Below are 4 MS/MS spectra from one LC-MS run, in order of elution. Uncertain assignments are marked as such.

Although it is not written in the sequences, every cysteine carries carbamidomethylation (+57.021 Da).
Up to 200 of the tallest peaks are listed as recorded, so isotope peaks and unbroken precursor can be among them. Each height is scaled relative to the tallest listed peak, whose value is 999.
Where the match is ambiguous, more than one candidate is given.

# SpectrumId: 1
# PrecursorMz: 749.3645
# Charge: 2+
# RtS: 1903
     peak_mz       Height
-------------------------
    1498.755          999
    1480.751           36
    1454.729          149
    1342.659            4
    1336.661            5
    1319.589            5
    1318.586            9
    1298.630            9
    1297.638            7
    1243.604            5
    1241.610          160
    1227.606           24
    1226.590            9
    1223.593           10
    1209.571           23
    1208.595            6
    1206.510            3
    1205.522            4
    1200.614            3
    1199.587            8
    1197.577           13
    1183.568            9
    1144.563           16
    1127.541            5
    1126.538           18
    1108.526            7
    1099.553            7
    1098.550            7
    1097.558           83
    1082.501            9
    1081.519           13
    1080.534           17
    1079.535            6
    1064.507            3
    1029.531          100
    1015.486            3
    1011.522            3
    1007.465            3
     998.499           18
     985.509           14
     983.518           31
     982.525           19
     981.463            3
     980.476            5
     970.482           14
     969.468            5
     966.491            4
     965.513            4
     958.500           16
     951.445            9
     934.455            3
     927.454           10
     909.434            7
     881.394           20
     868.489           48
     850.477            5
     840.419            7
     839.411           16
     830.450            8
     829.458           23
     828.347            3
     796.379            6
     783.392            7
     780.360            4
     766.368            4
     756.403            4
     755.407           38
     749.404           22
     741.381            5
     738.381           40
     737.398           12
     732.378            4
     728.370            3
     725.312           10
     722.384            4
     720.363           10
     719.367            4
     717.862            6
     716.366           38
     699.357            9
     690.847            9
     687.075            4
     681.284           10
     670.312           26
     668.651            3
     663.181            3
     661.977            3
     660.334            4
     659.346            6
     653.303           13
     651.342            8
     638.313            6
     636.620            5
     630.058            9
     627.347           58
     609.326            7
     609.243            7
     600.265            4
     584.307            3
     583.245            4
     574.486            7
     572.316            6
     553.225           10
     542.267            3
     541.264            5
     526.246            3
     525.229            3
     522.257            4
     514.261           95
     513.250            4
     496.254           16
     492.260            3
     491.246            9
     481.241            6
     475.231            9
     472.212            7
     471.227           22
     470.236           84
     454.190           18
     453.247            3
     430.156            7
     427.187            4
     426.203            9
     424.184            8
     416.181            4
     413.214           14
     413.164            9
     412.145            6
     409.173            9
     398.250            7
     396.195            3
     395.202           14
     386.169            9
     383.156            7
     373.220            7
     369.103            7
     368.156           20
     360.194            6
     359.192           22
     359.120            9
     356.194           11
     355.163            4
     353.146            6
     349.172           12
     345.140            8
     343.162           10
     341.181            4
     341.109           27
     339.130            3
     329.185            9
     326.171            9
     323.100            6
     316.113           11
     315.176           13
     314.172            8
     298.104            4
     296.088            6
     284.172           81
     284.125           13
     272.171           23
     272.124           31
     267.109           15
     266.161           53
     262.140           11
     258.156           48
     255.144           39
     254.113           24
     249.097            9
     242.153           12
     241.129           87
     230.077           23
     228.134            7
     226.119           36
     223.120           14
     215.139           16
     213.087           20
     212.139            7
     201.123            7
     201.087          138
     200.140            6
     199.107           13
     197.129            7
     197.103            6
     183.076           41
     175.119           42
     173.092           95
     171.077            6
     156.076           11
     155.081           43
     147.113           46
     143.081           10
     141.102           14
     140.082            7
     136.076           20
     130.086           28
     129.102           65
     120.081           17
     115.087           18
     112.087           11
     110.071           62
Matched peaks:
147.113,y1 +K
284.172,y2 +H
413.214,y3 +E
514.261,y4 +T
627.347,y5 +I
755.407,y6 +Q
868.489,y7 +L
983.518,y8 +N(deam)
492.260,y8++
1097.558,y9 +N
1226.590,y10 +E
1297.638,y11 +A
201.087,b2 +EA
272.124,b3 +A
129.102,y1-H2O
130.086,y1-NH3
266.161,y2-H2O
395.202,y3-H2O
496.254,y4-H2O
737.398,y6-H2O
738.381,y6-NH3
850.477,y7-H2O
965.513,y8-H2O
966.491,y8-NH3
1080.534,y9-NH3
1208.595,y10-H2O
1209.571,y10-NH3
183.076,b2-H2O
254.113,b3-H2O
383.156,b4-H2O
725.312,b7-H2O
173.092,a2
341.109,internal ENN(deam)-H2O
343.162,internal NN(deam)L
359.120,internal ENN(deam)
368.156,internal TEH
386.169,internal AAEN
430.156,internal AENN(deam)
481.241,internal ITEH
110.071,Imm-H
Top candidate: EAAENN(deam)LQITEHK (moderate, 80%); EAAEN(deam)NLQITEHK (very low, 15%)

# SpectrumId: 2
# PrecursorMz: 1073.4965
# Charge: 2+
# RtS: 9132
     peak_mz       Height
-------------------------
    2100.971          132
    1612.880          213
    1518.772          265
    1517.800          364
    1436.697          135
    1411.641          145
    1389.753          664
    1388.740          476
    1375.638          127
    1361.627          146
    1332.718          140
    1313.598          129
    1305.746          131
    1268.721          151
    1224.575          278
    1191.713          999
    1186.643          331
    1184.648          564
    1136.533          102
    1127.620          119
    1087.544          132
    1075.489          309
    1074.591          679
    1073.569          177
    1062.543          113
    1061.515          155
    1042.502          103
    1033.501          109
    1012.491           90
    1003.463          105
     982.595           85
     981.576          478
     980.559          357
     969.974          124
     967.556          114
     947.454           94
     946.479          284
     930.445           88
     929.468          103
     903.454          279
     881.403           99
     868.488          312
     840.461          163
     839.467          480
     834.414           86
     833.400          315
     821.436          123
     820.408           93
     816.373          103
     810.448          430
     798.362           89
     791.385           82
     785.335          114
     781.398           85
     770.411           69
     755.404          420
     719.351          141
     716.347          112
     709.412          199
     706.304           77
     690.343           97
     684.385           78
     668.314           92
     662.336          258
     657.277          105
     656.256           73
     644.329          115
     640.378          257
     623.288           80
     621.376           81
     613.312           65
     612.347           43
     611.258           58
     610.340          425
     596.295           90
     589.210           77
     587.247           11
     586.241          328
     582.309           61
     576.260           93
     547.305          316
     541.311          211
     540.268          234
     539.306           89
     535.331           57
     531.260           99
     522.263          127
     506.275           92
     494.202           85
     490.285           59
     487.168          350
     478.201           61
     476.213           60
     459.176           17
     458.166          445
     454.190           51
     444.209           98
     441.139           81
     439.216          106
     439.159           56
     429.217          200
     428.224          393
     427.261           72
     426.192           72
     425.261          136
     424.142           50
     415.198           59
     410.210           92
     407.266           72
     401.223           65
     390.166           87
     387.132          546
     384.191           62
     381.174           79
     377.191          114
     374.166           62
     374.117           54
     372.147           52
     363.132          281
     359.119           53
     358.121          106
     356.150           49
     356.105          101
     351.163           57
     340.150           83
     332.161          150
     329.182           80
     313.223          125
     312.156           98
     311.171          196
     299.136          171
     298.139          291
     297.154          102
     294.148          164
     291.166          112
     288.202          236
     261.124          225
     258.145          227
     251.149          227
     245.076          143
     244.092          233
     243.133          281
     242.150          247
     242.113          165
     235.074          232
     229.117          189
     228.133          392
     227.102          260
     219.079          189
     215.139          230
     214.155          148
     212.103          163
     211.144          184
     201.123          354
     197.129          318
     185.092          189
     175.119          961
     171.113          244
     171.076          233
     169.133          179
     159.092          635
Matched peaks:
490.285,y4
547.305,y5 +G
662.336,y6 +N(deam)
719.351,y7 +G
833.400,y8 +N
946.479,y9 +I
1061.515,y10 +D
531.260,y10++
1224.575,y11 +Y
243.133,b2 +LE
429.217,b3 +W
1313.598,b10
258.145,y2-H2O
644.329,y6-H2O
816.373,y8-NH3
929.468,y9-NH3
522.263,y10-H2O++
215.139,a2
401.223,a3
159.092,Imm-W
Top candidate: LEWAFQM(ox)YDINGN(deam)GTIEK (very high, 98%)
Monoisotopic mass: 2144.9725 Da
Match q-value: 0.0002

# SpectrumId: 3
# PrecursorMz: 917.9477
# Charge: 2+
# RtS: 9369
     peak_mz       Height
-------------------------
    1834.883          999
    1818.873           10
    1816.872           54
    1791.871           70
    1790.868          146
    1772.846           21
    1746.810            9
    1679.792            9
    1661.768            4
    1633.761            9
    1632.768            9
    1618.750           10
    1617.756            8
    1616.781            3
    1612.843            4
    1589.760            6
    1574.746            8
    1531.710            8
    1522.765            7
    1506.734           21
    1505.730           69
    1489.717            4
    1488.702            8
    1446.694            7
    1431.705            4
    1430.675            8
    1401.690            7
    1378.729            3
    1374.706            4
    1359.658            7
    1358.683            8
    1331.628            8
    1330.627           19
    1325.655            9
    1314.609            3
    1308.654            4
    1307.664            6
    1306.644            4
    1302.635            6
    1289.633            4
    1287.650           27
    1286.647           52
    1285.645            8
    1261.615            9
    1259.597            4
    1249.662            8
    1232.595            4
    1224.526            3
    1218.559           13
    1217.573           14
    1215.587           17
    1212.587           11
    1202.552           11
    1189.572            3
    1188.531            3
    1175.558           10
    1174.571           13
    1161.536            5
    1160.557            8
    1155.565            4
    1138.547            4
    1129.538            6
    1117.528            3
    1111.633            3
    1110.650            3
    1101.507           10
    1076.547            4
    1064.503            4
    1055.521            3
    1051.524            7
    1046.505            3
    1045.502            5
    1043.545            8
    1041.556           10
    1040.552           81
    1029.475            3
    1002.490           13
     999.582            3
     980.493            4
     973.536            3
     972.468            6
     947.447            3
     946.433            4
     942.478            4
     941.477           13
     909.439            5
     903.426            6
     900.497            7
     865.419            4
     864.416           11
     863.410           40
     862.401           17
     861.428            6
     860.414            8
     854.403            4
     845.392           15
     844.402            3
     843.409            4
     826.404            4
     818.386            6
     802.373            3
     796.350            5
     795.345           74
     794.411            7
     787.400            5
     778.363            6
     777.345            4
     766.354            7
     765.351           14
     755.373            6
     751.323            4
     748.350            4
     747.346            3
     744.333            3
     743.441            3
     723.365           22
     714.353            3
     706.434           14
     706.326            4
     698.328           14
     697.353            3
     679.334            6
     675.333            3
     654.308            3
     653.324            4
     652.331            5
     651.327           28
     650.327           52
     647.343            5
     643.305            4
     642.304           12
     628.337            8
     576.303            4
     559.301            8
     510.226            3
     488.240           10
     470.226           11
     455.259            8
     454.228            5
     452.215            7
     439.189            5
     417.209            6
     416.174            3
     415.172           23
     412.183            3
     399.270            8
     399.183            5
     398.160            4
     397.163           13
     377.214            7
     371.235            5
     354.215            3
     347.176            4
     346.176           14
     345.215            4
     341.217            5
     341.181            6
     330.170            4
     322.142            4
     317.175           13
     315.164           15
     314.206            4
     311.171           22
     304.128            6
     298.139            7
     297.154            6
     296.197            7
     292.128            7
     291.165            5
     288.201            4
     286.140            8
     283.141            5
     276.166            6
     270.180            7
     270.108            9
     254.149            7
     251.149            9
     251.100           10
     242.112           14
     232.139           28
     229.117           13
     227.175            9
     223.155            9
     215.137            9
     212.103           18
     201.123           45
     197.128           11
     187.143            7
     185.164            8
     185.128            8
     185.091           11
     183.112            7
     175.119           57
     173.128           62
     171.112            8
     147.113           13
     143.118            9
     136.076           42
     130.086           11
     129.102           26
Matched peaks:
175.119,y1 +R
276.166,y2 +T
377.214,y3 +T
576.303,y5 +AQ
647.343,y6 +A
794.411,y7 +F
941.477,y8 +F
1040.552,y9 +V
1505.730,y14
201.123,b2 +TV
330.170,b3 +E
488.240,b5 +SA
795.345,b8 +LGD(na)
1259.597,b12
1330.627,b13 +A
1401.690,y13-NH3
1488.702,y14-NH3
1616.781,y15-H2O
1617.756,y15-NH3
183.112,b2-H2O
399.183,b4-H2O
470.226,b5-H2O
777.345,b8-H2O
173.128,a2
1302.635,a13
909.439,precursor-NH3++
1834.883,precursor
796.350,b8 13C
942.478,y8 13C
1041.556,y9 13C
1331.628,b13 13C
1489.717,y14-NH3 13C
1506.734,y14 13C
1618.750,y15-NH3 13C
Top candidate: TVESALGDVFFAAQTTR with a sodium ion in place of a proton (+21.982 Da); the site is not settled (low, 40%)

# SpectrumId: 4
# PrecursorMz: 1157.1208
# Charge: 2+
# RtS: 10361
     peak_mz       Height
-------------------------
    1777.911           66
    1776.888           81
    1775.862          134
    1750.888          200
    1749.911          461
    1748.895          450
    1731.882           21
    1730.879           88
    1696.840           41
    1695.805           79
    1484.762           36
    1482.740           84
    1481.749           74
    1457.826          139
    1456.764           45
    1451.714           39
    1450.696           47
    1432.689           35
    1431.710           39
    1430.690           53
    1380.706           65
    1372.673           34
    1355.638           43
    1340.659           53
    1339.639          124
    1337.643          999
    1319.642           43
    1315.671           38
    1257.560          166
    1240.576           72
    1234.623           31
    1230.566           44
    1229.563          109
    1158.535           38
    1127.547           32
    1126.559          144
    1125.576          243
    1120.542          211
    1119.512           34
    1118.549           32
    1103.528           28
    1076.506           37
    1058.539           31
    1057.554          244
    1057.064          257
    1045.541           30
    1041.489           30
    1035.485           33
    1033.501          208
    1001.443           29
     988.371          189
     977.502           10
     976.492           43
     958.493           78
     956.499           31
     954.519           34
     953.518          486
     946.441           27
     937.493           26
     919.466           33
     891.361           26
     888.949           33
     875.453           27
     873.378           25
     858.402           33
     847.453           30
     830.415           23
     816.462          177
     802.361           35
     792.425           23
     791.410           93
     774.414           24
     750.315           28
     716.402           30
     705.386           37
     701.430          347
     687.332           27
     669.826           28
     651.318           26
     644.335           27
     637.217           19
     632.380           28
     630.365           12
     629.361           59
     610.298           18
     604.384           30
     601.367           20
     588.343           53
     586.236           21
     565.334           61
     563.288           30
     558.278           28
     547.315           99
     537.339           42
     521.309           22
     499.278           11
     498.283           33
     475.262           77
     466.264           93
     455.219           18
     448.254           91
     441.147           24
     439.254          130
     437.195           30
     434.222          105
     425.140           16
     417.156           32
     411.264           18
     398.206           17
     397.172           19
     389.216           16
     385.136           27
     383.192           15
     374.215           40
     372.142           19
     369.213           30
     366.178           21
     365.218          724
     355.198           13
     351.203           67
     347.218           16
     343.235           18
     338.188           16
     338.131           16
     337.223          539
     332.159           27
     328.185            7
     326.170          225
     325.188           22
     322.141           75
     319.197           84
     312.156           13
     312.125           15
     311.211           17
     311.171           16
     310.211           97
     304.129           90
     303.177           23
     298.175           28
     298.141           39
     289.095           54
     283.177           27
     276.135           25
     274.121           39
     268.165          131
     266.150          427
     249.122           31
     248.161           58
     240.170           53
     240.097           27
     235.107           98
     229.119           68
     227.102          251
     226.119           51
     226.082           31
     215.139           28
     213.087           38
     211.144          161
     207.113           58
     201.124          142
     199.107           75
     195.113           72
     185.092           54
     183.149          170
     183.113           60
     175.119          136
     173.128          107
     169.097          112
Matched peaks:
175.119,y1 +R
303.177,y2 +Q
374.215,y3 +A
475.262,y4 +T
588.343,y5 +L
701.430,y6 +L
816.462,y7 +D
953.518,y8 +H
1125.576,y10 +GD
563.288,y10++
1240.576,y11 +D
1337.643,y12 +P
1775.862,y16
310.211,b3 +VPI
1319.642,y12-H2O
326.170,internal VEP
366.178,internal HDL
383.192,internal LPDG
385.136,internal PDGD
425.140,internal DGDH
439.254,internal PIVE
637.217,internal PDGDHD
311.211,b3 13C
954.519,y8 13C
Top candidate: VPIVEPEVLPDGDHDLLTAQR (high, 85%)
Monoisotopic mass: 2312.2012 Da
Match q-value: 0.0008

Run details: Derived from Schistosoma mansoni. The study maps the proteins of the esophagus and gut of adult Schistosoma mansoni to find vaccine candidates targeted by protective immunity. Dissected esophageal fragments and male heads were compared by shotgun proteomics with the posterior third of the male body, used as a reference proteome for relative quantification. Conditions of this sample: material: male posterior third (back end); time: adult, 45 days after mouse infection; sex: male. Peptides were produced with trypsin as the protease.